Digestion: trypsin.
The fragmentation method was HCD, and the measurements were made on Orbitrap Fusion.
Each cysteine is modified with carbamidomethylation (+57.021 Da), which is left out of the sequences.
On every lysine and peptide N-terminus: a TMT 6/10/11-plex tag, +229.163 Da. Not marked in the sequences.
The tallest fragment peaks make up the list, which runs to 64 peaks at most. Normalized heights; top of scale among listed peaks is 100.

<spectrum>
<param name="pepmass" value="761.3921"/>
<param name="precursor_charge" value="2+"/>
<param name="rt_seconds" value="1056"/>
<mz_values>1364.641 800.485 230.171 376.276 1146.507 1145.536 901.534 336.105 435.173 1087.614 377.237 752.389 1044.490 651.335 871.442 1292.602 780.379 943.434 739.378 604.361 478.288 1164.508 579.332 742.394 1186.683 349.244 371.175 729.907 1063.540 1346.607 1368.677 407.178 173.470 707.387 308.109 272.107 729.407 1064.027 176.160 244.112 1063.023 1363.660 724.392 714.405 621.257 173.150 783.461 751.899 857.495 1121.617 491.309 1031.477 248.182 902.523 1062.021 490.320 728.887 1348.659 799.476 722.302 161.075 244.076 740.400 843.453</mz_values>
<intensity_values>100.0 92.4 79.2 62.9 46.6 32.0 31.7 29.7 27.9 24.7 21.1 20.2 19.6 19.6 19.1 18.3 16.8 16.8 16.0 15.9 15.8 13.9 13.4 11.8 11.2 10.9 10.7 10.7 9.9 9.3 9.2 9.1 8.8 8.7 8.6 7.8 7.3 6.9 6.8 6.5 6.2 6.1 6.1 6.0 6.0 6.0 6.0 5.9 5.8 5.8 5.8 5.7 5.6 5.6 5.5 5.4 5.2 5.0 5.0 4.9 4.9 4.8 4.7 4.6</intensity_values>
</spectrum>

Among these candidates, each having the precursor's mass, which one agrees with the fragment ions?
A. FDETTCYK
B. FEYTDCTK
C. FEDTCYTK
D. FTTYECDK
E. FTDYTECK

The answer is D. Looking at matched b and y ions, we get 4 for A, 5 for B, 4 for C, 14 for D and 6 for E.

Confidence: 90%
Ions assigned: y1 376.276 | y2 491.309 | y3 651.335 | y4 780.379 | y5 943.434 | y6 1044.490 | y7 1145.536 | b1 377.237 | b2 478.288 | b3 579.332 | b4 742.394 | b5 871.442 | b6 1031.477 | b7 1146.507 | b4-H2O 724.392 | a1 349.244 | a4 714.405 | a5 843.453 | p-H2O++ 752.389 | cleaved tag 230.171